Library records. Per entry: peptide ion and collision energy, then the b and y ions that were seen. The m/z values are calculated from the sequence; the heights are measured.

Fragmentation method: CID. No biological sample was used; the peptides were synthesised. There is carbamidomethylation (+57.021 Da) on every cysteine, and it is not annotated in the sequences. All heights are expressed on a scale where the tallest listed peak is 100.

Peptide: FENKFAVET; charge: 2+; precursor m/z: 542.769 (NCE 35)
249.108   27 (y2)
260.132   1 (b4²⁺)
277.118   18 (b2)
348.177   6 (y3)
369.184   1 (b6²⁺)
391.161   3 (b3)
404.714   3 (y7²⁺)
418.719   8 (b7²⁺)
419.214   8 (y4)
469.235   21 (y8²⁺)
483.240   100 (b8²⁺)
519.256   8 (b4)
566.282   5 (y5)
666.325   5 (b5)
694.377   3 (y6)
737.362   21 (b6)
808.420   32 (y7)
836.430   82 (b7)
937.463   2 (y8)
965.473   29 (b8)

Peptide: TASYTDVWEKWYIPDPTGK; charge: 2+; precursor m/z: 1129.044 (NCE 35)
402.235   64 (y4)
423.187   1 (b4)
517.262   4 (y5)
524.235   2 (b5)
591.277   4 (b10²⁺)
602.822   1 (y10²⁺)
614.314   100 (y6)
639.262   5 (b6)
667.343   1 (y11²⁺)
684.317   2 (b11²⁺)
727.398   35 (y7)
738.330   6 (b7)
760.383   1 (y12²⁺)
809.917   4 (y13²⁺)
822.391   1 (b13²⁺)
867.430   2 (y14²⁺)
890.462   26 (y8)
917.954   7 (y15²⁺)
924.410   7 (b8)
928.430   1 (b15²⁺)
999.486   9 (y16²⁺)
1027.481   1 (b17²⁺)
1043.002   22 (y17²⁺)
1053.452   15 (b9)
1055.991   1 (b18²⁺)
1076.541   46 (y9)
1078.520   4 (y18²⁺)
1181.547   5 (b10)
1204.636   33 (y10)
1333.679   29 (y11)
1367.627   26 (b11)
1519.758   47 (y12)
1530.690   35 (b12)
1618.826   14 (y13)
1643.774   81 (b13)
1733.853   8 (y14)
1740.827   2 (b14)
1834.901   4 (y15)
1855.854   48 (b15)
1952.906   1 (b16)
1997.964   1 (y16)

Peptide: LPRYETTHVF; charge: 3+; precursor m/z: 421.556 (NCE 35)
166.086   18 (y1)
184.126   1 (b3²⁺)
211.144   2 (b2)
252.134   1 (y4²⁺)
265.155   9 (y2)
302.658   2 (y5²⁺)
330.179   9 (b5²⁺)
380.703   2 (b6²⁺)
431.227   1 (b7²⁺)
499.756   33 (b8²⁺)
503.261   4 (y4)
526.762   11 (y8²⁺)
530.309   1 (b4)
549.291   38 (b9²⁺)
575.288   100 (y9²⁺)
604.309   11 (y5)
659.351   2 (b5)
733.352   1 (y6)
760.399   1 (b6)
861.446   1 (b7)
896.415   1 (y7)
998.505   1 (b8)

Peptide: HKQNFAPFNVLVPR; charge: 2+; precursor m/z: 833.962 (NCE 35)
266.161   14 (b2)
272.172   23 (y2)
371.240   10 (y3)
394.220   6 (b3)
412.214   2 (b7²⁺)
471.282   1 (y8²⁺)
484.324   9 (y4)
508.263   6 (b4)
542.770   1 (b9²⁺)
580.335   2 (y10²⁺)
583.393   6 (y5)
592.304   5 (b10²⁺)
637.356   9 (y11²⁺)
648.846   3 (b11²⁺)
655.331   22 (b5)
697.436   11 (y6)
698.380   8 (b12²⁺)
701.385   4 (y12²⁺)
726.368   50 (b6)
746.907   4 (b13²⁺)
765.433   81 (y13²⁺)
844.504   4 (y7)
941.557   100 (y8)
970.489   2 (b8)
1012.594   65 (y9)
1084.532   4 (b9)
1159.662   21 (y10)
1183.601   6 (b10)
1273.705   41 (y11)
1296.685   10 (b11)
1395.753   32 (b12)
1401.764   85 (y12)
1492.806   3 (b13)
1529.859   1 (y13)

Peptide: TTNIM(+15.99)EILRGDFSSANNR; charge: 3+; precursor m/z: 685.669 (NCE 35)
202.106   1 (y3²⁺)
203.103   2 (b2)
281.141   1 (y5²⁺)
289.162   1 (y2)
317.146   3 (b3)
398.191   3 (y7²⁺)
403.205   9 (y3)
430.230   5 (b4)
455.704   1 (y8²⁺)
474.242   15 (y4)
484.215   1 (y9²⁺)
544.792   20 (b9²⁺)
561.274   24 (y5)
562.266   40 (y10²⁺)
573.303   11 (b10²⁺)
577.265   5 (b5)
618.808   47 (y11²⁺)
630.816   21 (b11²⁺)
648.306   38 (y6)
675.350   3 (y12²⁺)
704.350   20 (b12²⁺)
706.308   4 (b6)
739.871   19 (y13²⁺)
747.867   11 (b13²⁺)
791.383   7 (b14²⁺)
795.374   23 (y7)
813.389   66 (y14²⁺)
819.392   5 (b7)
826.901   5 (b15²⁺)
869.931   37 (y15²⁺)
883.923   3 (b16²⁺)
910.401   6 (y8)
926.952   100 (y16²⁺)
932.476   6 (b8)
940.944   2 (b17²⁺)
967.423   13 (y9)
977.476   3 (y17²⁺)
1088.577   1 (b9)
1123.524   1 (y10)
1145.598   1 (b10)
1260.625   3 (b11)
1349.692   1 (y12)
1407.694   1 (b12)
1478.735   1 (y13)
1494.726   1 (b13)

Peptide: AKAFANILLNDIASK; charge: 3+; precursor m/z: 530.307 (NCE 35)
200.139   5 (b2)
234.145   7 (y2)
245.145   1 (b5²⁺)
267.150   1 (y5²⁺)
271.176   1 (b3)
302.166   1 (b6²⁺)
305.182   8 (y3)
324.172   2 (y6²⁺)
358.708   22 (b7²⁺)
380.714   22 (y7²⁺)
415.250   77 (b8²⁺)
418.245   9 (b4)
418.266   9 (y4)
437.256   29 (y8²⁺)
471.792   60 (b9²⁺)
489.282   4 (b5)
493.798   9 (y9²⁺)
533.293   1 (y5)
550.819   2 (y10²⁺)
586.327   14 (b11²⁺)
586.338   14 (y11²⁺)
603.325   9 (b6)
642.869   9 (b12²⁺)
647.336   77 (y6)
678.388   19 (b13²⁺)
695.390   4 (y13²⁺)
716.409   49 (b7)
721.904   11 (b14²⁺)
759.438   1 (y14²⁺)
760.420   100 (y7)
829.493   21 (b8)
873.504   18 (y8)
942.577   3 (b9)
986.588   1 (y9)
1171.647   1 (b11)
1171.668   1 (y11)

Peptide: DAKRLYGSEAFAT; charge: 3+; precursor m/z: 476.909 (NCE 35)
158.087   1 (b3²⁺)
187.071   1 (b2)
191.103   1 (y2)
236.137   1 (b4²⁺)
292.679   1 (b5²⁺)
315.166   1 (b3)
338.171   1 (y3)
374.211   1 (b6²⁺)
402.722   1 (b7²⁺)
409.208   3 (y4)
446.238   1 (b8²⁺)
471.267   100 (b4)
510.759   2 (b9²⁺)
538.251   1 (y5)
546.278   7 (b10²⁺)
584.352   8 (b5)
619.812   28 (b11²⁺)
625.283   1 (y6)
655.330   39 (b12²⁺)
657.346   1 (y12²⁺)
682.304   1 (y7)
747.415   1 (b6)
804.436   1 (b7)
891.468   1 (b8)
1091.548   1 (b10)

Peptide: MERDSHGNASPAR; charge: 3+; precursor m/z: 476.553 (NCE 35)
172.108   1 (y3²⁺)
175.119   10 (y1)
209.099   2 (b3²⁺)
251.143   2 (y5²⁺)
261.090   2 (b2)
308.164   2 (y6²⁺)
310.129   3 (b5²⁺)
336.675   3 (y7²⁺)
343.209   20 (y3)
378.658   13 (b6²⁺)
407.169   23 (b7²⁺)
417.191   7 (b3)
430.241   31 (y4)
448.720   100 (y9²⁺)
499.709   16 (b9²⁺)
501.278   25 (y5)
506.234   2 (y10²⁺)
532.218   66 (b4)
543.225   5 (b10²⁺)
615.321   28 (y6)
619.250   3 (b5)
627.270   15 (b12²⁺)
648.806   2 (y12²⁺)
672.342   51 (y7)
756.309   4 (b6)
927.374   1 (b8)
1085.443   2 (b10)

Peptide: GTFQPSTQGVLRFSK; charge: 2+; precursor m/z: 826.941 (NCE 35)
234.145   1 (y2)
306.145   1 (b3)
381.213   3 (y3)
434.203   3 (b4)
467.777   1 (y8²⁺)
518.301   1 (y9²⁺)
531.256   1 (b5)
537.314   10 (y4)
610.343   34 (y11²⁺)
618.288   2 (b6)
636.838   1 (b12²⁺)
650.398   9 (y5)
674.373   4 (y12²⁺)
710.373   2 (b13²⁺)
719.336   3 (b7)
747.907   13 (y13²⁺)
749.467   4 (y6)
753.889   5 (b14²⁺)
798.431   7 (y14²⁺)
806.488   21 (y7)
847.394   2 (b8)
904.416   1 (b9)
934.547   7 (y8)
1003.484   4 (b10)
1035.595   7 (y9)
1116.568   2 (b11)
1122.627   7 (y10)
1219.679   100 (y11)
1272.670   6 (b12)
1347.738   3 (y12)
1419.738   5 (b13)
1494.806   1 (y13)
1506.770   4 (b14)

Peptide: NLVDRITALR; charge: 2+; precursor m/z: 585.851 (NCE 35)
175.119   7 (y1)
228.134   5 (b2)
287.190   1 (y5²⁺)
288.203   2 (y2)
327.203   5 (b3)
359.240   4 (y3)
365.240   100 (y6²⁺)
406.735   1 (b7²⁺)
422.754   2 (y7²⁺)
442.230   4 (b4)
442.253   4 (b8²⁺)
460.288   10 (y4)
472.288   4 (y8²⁺)
498.795   1 (b9²⁺)
528.830   3 (y9²⁺)
573.372   12 (y5)
598.331   4 (b5)
711.415   2 (b6)
729.473   2 (y6)
812.462   3 (b7)
844.500   1 (y7)
883.500   12 (b8)
943.568   3 (y8)
996.584   28 (b9)
1056.652   1 (y9)

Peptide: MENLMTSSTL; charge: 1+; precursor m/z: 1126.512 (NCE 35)
320.182   1 (y3)
375.133   5 (b3)
407.214   1 (y4)
488.217   12 (b4)
508.261   10 (y5)
619.258   46 (b5)
639.302   22 (y6)
720.305   41 (b6)
752.386   13 (y7)
807.338   51 (b7)
866.429   12 (y8)
894.370   44 (b8)
995.417   100 (b9)
995.471   100 (y9)

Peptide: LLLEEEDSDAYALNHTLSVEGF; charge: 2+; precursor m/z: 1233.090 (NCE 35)
352.150   2 (y3)
451.219   5 (y4)
469.302   5 (b4)
538.251   12 (y5)
594.306   1 (y11²⁺)
598.345   7 (b5)
651.335   6 (y6)
675.838   1 (y12²⁺)
711.357   2 (y13²⁺)
727.387   8 (b6)
752.383   4 (y7)
768.870   1 (y14²⁺)
812.386   1 (y15²⁺)
842.414   15 (b7)
857.402   3 (b15²⁺)
869.900   4 (y16²⁺)
889.441   17 (y8)
907.926   6 (b16²⁺)
929.446   8 (b8)
934.421   4 (y17²⁺)
964.468   15 (b17²⁺)
998.942   12 (y18²⁺)
1003.484   43 (y9)
1007.984   5 (b18²⁺)
1044.473   22 (b9)
1057.518   32 (b19²⁺)
1063.464   3 (y19²⁺)
1115.510   26 (b10)
1116.568   58 (y10)
1120.005   4 (y20²⁺)
1176.547   1 (y21²⁺)
1187.605   100 (y11)
1278.574   33 (b11)
1349.611   23 (b12)
1350.669   58 (y12)
1421.706   23 (y13)
1462.695   19 (b13)
1536.733   13 (y14)
1576.738   6 (b14)
1623.765   17 (y15)
1713.797   5 (b15)
1738.792   13 (y16)
1814.844   7 (b16)
1867.834   6 (y17)
1927.928   35 (b17)
1996.877   9 (y18)

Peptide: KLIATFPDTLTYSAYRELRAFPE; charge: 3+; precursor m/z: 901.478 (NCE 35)
310.164   1 (y5²⁺)
355.270   3 (b3)
386.242   1 (b7²⁺)
392.182   1 (y3)
426.307   4 (b4)
431.227   1 (y7²⁺)
463.219   1 (y4)
494.279   1 (b9²⁺)
509.277   3 (y8²⁺)
527.355   3 (b5)
590.809   1 (y9²⁺)
601.345   1 (b11²⁺)
619.320   1 (y5)
626.328   1 (y10²⁺)
669.844   1 (y11²⁺)
674.424   10 (b6)
726.393   1 (b13²⁺)
732.404   5 (y6)
751.375   1 (y12²⁺)
771.476   3 (b7)
843.443   1 (b15²⁺)
861.446   1 (y7)
886.503   4 (b8)
908.965   19 (y15²⁺)
921.493   1 (b16²⁺)
966.479   4 (y16²⁺)
986.015   3 (b17²⁺)
987.551   1 (b9)
1015.005   100 (y17²⁺)
1017.548   2 (y8)
1042.557   1 (b18²⁺)
1088.539   48 (y18²⁺)
1100.635   1 (b10)
1139.063   65 (y19²⁺)
1174.582   80 (y20²⁺)
1180.611   1 (y9)
1201.683   1 (b11)
1229.660   2 (b21²⁺)
1231.124   79 (y21²⁺)
1251.648   1 (y10)
1278.187   1 (b22²⁺)
1287.666   38 (y22²⁺)
1338.680   1 (y11)
1364.746   1 (b12)
1501.743   1 (y12)
1522.815   1 (b14)
1602.791   1 (y13)
1685.879   1 (b15)
1816.923   1 (y15)